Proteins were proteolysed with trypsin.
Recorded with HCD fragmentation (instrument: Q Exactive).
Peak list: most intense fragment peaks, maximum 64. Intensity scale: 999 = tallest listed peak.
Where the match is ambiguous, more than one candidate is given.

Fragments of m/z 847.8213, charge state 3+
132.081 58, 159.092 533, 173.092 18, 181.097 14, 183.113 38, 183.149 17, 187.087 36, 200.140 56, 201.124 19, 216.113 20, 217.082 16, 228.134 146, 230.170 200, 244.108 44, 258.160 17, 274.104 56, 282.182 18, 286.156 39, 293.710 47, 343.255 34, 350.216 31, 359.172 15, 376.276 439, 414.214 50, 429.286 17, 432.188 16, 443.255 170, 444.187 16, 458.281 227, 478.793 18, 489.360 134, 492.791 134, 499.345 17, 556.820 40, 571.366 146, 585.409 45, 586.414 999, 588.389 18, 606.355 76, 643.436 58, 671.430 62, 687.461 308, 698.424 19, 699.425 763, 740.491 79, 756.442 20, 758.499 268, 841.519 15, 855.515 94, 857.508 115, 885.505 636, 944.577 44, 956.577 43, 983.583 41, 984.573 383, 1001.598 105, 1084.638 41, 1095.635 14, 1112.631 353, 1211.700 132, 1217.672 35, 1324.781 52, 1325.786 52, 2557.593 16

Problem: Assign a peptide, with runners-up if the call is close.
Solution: [+229.1629]-LDLQWVQVLSEGWATPLK[+229.1629] (firm)

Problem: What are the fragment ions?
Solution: imm W (159.092) | int AT (173.092) | int LS-H2O (183.113) | int VQ-CO (200.140) | int LS (201.124) | int GW-CO (216.113) | int SE (217.082) | int VQ (228.134) | cleaved tag (230.170) | int GW (244.108) | int WV-CO (258.160) | int SEG (274.104) | int WV (286.156) | y3++ (293.710) | b1 (343.255) | int WAT (359.172) | y1 (376.276) | int QWV (414.214) | int EGWA (444.187) | b2 (458.281) | y2 (489.360) | y7-NH3++ (492.791) | y8-H2O++ (556.820) | b3 (571.366) | y3 (586.414) | a4 (671.430) | y4 (687.461) | b4 (699.425) | y5-H2O (740.491) | y5 (758.499) | a5 (857.508) | b5 (885.505) | y6 (944.577) | a6 (956.577) | y7-H2O (983.583) | b6 (984.573) | y7 (1001.598) | a7 (1084.638) | b7 (1112.631) | b8 (1211.700) | y9 (1217.672) | b9 (1324.781) | b9 iso1 (1325.786)

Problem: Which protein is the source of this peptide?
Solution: Bifunctional 3'-phosphoadenosine 5'-phosphosulfate synthase 2 (PAPSS2, O95340), residues 252 to 269.